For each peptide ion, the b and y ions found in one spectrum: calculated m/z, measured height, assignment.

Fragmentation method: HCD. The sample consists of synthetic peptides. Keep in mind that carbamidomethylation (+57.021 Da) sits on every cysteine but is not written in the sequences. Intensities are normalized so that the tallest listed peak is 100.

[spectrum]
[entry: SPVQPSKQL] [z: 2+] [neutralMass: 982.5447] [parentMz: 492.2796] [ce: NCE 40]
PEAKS
185.092 <100> [b2] 572.340 <59> [y5] 284.160 <45> [b3] 412.219 <26> [b4] 388.255 <22> [y3] 260.160 <15> [y2]
475.287 <12> [y4] 132.102 <10> [y1] 724.399 <3> [b7] 448.764 <2> [y8++] 509.272 <2> [b5] 596.304 <2> [b6]
700.399 <2> [y6] 799.467 <2> [y7] 286.674 <1> [y5++]

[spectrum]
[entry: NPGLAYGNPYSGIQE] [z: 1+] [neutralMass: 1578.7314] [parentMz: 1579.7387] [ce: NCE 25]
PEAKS
793.373 <100> [y7] 1465.696 <32> [y14] 1304.627 <28> [b13] 787.373 <26> [b8] 1127.500 <20> [y10] 1368.643 <20> [y13]
964.437 <16> [y9] 1047.489 <15> [b10] 1198.537 <14> [y11] 673.330 <12> [b7] 907.416 <12> [y8] 1134.521 <12> [b11]
1191.543 <11> [b12] 1432.686 <9> [b14] 453.246 <8> [b5] 533.257 <7> [y5] 616.309 <6> [b6] 884.426 <5> [b9]
1311.622 <5> [y12] 276.119 <3> [y2]

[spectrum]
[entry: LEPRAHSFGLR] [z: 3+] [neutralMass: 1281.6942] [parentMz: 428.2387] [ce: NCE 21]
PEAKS
520.791 <100> [y9++] 243.134 <13> [b2] 585.312 <8> [y10++] 579.325 <4> [y5] 352.696 <3> [b6++] 345.224 <2> [y3]
396.212 <2> [b7++] 492.293 <2> [y4]

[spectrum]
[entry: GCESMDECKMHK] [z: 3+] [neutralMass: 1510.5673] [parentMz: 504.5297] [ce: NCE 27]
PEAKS
647.765 <100> [y10++] 583.244 <45> [y9++] 218.059 <30> [b2] 539.728 <12> [y8++] 147.113 <8> [y1] 474.207 <8> [y7++]
947.407 <5> [y7] 347.102 <4> [b3] 416.694 <4> [y6++] 543.307 <4> [y4] 703.338 <4> [y5] 284.172 <3> [y2]
352.173 <3> [y5++] 415.212 <3> [y3]